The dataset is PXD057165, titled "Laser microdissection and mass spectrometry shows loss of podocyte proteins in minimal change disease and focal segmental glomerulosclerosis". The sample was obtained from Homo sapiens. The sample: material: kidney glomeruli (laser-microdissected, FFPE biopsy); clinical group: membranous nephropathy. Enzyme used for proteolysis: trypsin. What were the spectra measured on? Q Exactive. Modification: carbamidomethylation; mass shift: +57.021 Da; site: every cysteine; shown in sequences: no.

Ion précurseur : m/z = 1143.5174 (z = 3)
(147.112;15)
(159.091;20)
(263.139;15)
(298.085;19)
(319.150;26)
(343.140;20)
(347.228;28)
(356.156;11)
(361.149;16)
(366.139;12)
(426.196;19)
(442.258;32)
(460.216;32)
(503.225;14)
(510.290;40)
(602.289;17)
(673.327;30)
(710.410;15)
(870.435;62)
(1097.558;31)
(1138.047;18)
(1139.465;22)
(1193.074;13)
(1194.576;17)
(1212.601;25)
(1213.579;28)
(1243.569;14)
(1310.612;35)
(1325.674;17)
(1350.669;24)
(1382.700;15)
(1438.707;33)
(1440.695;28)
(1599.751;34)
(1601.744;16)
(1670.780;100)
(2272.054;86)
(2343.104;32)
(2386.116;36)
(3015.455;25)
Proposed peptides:
1. SSWVMTCAYAPSGNFVACGGLDNICSIYSLK (confidence 99%)
PTMs: only the fixed ones; Molecular formula: C149H226N38O47S4; Cleavages seen: 15 of 30; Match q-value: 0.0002; Species: Homo sapiens; Measured neutral mass: 3427.530 Da; Stretches of unproven order: S1-W3, M5-Y9, P11-V16, C18-G19, N23-I24, S26-I27, S29-L30
Peak labels:
mz,ion
147.112,y1
347.228,y3
510.290,y4
710.410,y6
870.435,y7
1097.558,y9
1212.601,y10
1325.674,y11
1382.700,y12
1599.751,y14
1670.780,y15
2272.054,y21
2343.104,y22
361.149,b3
460.216,b4
1194.576,y10-H2O
343.140,b3-H2O
1139.465,b10-H2O
356.156,int(PSGN)
503.225,int(PSGNF)
602.289,int(PSGNFV)
159.091,immonium W